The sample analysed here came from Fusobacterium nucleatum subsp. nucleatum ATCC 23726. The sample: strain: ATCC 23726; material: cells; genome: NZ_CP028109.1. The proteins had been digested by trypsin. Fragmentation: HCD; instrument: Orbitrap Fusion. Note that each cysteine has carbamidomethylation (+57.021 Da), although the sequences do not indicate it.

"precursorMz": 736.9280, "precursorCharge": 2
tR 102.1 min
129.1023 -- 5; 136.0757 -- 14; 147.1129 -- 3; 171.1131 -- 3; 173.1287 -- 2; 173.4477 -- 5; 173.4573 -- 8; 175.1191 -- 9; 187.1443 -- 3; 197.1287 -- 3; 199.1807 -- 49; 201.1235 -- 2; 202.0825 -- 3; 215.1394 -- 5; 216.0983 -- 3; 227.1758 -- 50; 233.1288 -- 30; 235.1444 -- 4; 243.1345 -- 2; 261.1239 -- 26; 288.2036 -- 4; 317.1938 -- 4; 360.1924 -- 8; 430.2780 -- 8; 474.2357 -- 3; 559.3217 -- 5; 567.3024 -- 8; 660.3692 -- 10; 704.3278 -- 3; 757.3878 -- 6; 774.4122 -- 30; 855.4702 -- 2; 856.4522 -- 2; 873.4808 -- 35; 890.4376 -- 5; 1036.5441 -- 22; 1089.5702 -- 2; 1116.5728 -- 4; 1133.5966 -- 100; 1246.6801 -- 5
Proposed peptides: {"LLIPYVNTEIAAR": "secure"}
Formula: C68H113N17O19 | Monoisotopic mass: 1471.8399 Da | Precursor mass error: +1.1 ppm | Backbone bonds with an ion: 10 of 12 | From protein: GTPase HflX (hflX, D5RDR1) | Position in protein: 551-563 | Species: Fusobacterium nucleatum | Observed mass: 1471.841 Da
Ions assigned:
1133.60 y10
227.18 b2
199.18 a2
873.48 y8
774.41 y7
233.13 internal-PY-CO
261.12 internal-PY
1036.54 y9
136.08 Y immonium
660.37 y6
175.12 y1
567.30 y10(2+)
430.28 y4
360.19 internal-PYV
757.39 y7-NH3
559.32 y5
1246.68 y11
215.14 internal-EI-CO
317.19 y3
1116.57 y10-NH3
704.33 internal-PYVNTE
474.24 internal-PYVN
216.10 internal-NT
243.13 internal-EI
856.45 y8-NH3
855.47 y8-H2O